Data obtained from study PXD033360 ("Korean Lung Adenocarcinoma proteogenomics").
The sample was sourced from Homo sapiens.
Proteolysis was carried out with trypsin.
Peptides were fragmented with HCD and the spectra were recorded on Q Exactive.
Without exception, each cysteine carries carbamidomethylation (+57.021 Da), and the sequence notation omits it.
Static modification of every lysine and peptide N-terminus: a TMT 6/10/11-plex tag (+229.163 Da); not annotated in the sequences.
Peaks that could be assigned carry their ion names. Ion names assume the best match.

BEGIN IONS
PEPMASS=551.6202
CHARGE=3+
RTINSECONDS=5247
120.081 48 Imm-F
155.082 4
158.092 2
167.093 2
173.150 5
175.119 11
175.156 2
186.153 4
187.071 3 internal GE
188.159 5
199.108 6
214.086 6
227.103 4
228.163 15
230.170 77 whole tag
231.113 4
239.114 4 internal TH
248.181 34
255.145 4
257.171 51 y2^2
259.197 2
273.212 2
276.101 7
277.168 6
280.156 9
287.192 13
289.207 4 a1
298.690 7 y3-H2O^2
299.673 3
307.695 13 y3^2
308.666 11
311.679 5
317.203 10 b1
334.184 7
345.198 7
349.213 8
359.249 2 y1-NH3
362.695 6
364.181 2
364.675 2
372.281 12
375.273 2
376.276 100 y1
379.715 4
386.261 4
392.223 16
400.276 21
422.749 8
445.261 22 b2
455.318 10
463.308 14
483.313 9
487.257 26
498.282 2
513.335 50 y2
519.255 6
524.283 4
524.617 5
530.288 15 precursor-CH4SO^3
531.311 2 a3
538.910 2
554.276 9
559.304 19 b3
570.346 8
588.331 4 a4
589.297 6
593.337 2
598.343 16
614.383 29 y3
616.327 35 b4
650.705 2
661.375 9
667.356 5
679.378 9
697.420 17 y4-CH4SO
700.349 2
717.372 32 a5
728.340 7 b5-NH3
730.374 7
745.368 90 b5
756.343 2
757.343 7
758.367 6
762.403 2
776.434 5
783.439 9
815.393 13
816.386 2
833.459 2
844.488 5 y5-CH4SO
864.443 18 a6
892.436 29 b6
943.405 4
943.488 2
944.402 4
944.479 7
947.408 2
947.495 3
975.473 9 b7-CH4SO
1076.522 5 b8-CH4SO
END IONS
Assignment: SQNGEFM[Oxidation]THK
Est. probability: 99%
Alternative assignments: none in contention
Molecular formula: C65[13C]8H115N17[15N]2O22S; Calculated mass: 1651.8394 Da; Bonds covered: 9 of 9; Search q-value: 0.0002; Protein: Caldesmon (CALD1, Q05682); Protein's organism: Homo sapiens; Observed mass: 1651.839 Da